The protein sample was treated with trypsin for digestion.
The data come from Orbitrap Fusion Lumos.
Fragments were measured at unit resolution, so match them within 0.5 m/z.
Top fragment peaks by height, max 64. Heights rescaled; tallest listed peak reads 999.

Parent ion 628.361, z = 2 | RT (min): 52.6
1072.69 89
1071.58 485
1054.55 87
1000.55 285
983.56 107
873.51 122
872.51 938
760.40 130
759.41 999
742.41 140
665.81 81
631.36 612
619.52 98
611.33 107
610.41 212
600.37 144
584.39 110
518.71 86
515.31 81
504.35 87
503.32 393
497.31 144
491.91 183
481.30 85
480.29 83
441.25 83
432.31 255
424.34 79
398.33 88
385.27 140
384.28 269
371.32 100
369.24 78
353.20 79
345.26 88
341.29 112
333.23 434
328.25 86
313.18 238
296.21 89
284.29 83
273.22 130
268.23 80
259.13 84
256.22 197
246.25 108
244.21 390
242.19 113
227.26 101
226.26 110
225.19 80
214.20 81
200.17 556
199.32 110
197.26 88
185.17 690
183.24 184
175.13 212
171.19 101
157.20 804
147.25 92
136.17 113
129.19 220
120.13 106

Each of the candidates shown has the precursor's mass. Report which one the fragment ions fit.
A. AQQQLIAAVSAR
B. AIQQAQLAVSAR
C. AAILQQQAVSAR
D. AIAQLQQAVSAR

The answer is D.

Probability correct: 0.99
Ion assignments:
175.13: y1
246.25: y2
333.23: y3
432.31: y4
503.32: y5
631.36: y6
759.41: y7
872.51: y8
1000.55: y9
1071.58: y10
185.17: b2
256.22: b3
384.28: b4
497.31: b5
742.41: y7-17
983.56: y9-17
1054.55: y10-17
480.29: b5-17
157.20: a2
619.52: precursor-18^2
504.35: y5 13C
760.40: y7 13C
873.51: y8 13C
1072.69: y10 13C